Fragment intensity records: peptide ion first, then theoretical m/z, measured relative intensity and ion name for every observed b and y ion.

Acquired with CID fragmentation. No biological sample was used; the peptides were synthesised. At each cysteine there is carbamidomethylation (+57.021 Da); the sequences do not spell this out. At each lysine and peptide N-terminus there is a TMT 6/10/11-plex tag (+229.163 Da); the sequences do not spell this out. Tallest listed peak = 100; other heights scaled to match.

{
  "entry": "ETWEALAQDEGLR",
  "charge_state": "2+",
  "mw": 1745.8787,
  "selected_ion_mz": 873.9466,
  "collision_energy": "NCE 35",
  "peakList": [[288.203,1,"y2"],[345.224,27,"y3"],[359.213,24,"b1"],[460.260,21,"b2"],[474.267,90,"y4"],[589.294,9,"y5"],[646.340,21,"b3"],[717.353,12,"y6"],[775.382,73,"b4"],[788.390,40,"y7"],[846.419,79,"b5"],[901.474,26,"y8"],[959.504,63,"b6"],[972.511,67,"y9"],[1030.541,37,"b7"],[1101.553,32,"y10"],[1158.599,20,"b8"],[1273.626,100,"b9"],[1287.633,34,"y11"],[1388.680,41,"y12"],[1402.669,22,"b10"],[1459.690,7,"b11"],[1572.774,10,"b12"]]
}

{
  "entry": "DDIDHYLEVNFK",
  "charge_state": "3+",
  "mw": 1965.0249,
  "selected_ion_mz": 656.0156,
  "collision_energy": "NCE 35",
  "peakList": [[376.276,14,"y1"],[637.387,100,"y3"],[639.856,7,"y8++"],[665.330,52,"b9++"],[688.335,64,"b4"],[722.351,41,"b10++"],[736.456,80,"y4"],[753.911,5,"y10++"],[795.885,20,"b11++"],[825.394,50,"b5"],[865.498,68,"y5"],[978.582,41,"y6"],[988.457,9,"b6"],[1101.541,2,"b7"],[1141.646,7,"y7"]]
}

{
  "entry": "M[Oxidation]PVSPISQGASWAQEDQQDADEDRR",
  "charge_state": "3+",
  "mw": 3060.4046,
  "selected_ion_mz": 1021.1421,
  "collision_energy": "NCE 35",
  "peakList": [[331.220,13,"y2"],[377.206,13,"b1"],[381.180,13,"y6++"],[566.753,47,"y9++"],[573.327,7,"b3"],[575.290,13,"y4"],[624.266,7,"y10++"],[761.354,13,"y6"],[870.496,7,"b6"],[957.528,7,"b7"],[988.920,13,"y17++"],[1004.439,7,"y8"],[1201.534,13,"y21++"],[1245.050,13,"y22++"],[1343.110,100,"y24++"],[1444.154,7,"b24++"],[1486.756,7,"b12"],[1929.921,7,"b16"]]
}

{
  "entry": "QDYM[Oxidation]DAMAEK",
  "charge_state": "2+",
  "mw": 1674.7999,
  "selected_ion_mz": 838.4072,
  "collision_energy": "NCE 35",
  "peakList": [[358.229,14,"b1"],[376.276,26,"y1"],[473.256,60,"b2"],[505.318,10,"y2"],[576.355,16,"y3"],[636.319,16,"b3"],[707.396,12,"y4"],[778.433,100,"y5"],[783.354,6,"b4"],[893.460,7,"y6"],[898.381,58,"b5"],[969.419,7,"b6"],[1040.495,4,"y7"],[1100.459,6,"b7"],[1171.496,6,"b8"],[1203.559,27,"y8"],[1300.539,14,"b9"],[1318.586,11,"y9"]]
}

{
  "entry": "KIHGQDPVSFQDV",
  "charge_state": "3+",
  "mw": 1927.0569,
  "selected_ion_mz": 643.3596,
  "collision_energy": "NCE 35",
  "peakList": [[233.113,2,"y2"],[361.172,5,"y3"],[419.289,5,"b3++"],[508.240,7,"y4"],[511.829,4,"b5++"],[569.343,54,"b6++"],[587.428,2,"b1"],[595.272,9,"y5"],[617.869,7,"b7++"],[667.403,100,"b8++"],[710.919,28,"b9++"],[784.453,39,"b10++"],[791.393,7,"y7"],[848.483,51,"b11++"],[906.420,12,"y8"]]
}